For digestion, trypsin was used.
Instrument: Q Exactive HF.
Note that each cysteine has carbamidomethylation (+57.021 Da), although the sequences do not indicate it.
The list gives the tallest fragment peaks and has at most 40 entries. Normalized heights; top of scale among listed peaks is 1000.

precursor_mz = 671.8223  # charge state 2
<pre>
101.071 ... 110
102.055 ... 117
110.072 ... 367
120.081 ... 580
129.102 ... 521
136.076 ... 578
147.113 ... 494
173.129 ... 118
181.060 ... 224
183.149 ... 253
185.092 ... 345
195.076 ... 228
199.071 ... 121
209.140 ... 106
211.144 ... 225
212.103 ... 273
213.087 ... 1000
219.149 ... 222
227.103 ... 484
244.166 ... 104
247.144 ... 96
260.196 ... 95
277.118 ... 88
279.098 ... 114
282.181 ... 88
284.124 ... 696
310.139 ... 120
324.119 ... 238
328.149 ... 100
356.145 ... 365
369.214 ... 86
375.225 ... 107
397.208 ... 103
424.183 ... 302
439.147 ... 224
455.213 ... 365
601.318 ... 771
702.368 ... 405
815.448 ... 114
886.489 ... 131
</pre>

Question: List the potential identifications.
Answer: EDPDALTPEEVK (0.99)

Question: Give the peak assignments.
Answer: 601.318 [y5] | 284.124 [PDA internal] | 129.102 [y1-H2O] | 147.113 [y1] | 702.368 [y6] | 455.213 [PEEV internal] | 356.145 [PEE internal] | 324.119 [b3-H2O] | 439.147 [b4-H2O] | 886.489 [y8] | 310.139 [TPE-H2O internal] | 102.055 [a1] | 815.448 [y7] | 375.225 [y3] | 397.208 [PDAL internal] | 328.149 [TPE internal]

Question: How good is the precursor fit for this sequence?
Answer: 0.0 ppm, based on a calculated m/z of 671.8223.

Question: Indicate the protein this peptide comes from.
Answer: C-1-tetrahydrofolate synthase, mitochondrial (MIS1, P09440), residues 534 to 545.